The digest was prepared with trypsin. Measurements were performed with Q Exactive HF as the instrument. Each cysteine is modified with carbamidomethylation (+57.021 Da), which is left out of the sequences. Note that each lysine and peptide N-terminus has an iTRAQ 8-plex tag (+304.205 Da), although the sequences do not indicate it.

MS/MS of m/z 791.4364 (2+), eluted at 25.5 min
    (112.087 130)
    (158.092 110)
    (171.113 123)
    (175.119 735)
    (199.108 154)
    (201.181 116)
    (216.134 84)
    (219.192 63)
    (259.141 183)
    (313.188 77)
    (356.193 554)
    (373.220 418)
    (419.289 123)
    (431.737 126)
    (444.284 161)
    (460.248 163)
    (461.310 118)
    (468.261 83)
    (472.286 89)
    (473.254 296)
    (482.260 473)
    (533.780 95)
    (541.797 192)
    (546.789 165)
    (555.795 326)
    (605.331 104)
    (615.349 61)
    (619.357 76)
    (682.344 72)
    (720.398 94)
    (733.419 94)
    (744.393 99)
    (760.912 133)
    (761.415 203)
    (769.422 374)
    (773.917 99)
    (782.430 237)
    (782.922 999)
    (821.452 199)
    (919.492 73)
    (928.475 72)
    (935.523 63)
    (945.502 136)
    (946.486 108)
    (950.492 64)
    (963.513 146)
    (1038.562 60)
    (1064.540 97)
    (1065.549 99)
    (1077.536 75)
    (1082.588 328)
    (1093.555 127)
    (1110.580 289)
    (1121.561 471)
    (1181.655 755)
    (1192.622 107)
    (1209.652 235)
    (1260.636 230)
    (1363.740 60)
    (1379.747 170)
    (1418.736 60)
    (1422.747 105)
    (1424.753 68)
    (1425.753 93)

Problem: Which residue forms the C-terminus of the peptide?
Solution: It is arginine (R).

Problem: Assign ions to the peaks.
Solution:
175.119: y1 +R
373.220: y3 +PT
472.286: y4 +V
619.357: y5 +F
720.398: y6 +T
821.452: y7 +T
950.492: y8 +E
1064.540: y9 +N
1121.561: y10 +G
461.310: b1 +R
761.415: b4 +GNE
431.737: b5^2 +T
963.513: b6 +T
482.260: b6^2
1110.580: b7 +F
555.795: b7^2
1209.652: b8 +V
605.331: b8^2
158.092: y1-NH3
259.141: y2-NH3
356.193: y3-NH3
615.349: b3-NH3
744.393: b4-NH3
945.502: b6-H2O
946.486: b6-NH3
473.254: b6-H2O^2
1093.555: b7-NH3
546.789: b7-H2O^2
1192.622: b8-NH3
733.419: a4
935.523: a6
1082.588: a7
1181.655: a8
782.430: precursor-H2O^2
782.922: precursor-NH3^2
171.113: internal PT-CO
199.108: internal PT
112.087: imm. R-NH3
1065.549: y9+i

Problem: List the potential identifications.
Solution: RGNETTFVPTR
P(correct): 0.99

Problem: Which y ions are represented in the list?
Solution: y1, y3, y4, y5, y6, y7, y8, y9 and y10.

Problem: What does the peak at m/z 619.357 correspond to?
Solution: What appears at m/z 619.357 is y5, namely the last 5 residues (FVPTR), charge 1+.

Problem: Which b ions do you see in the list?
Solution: b1, b4, b5, b6, b7 and b8.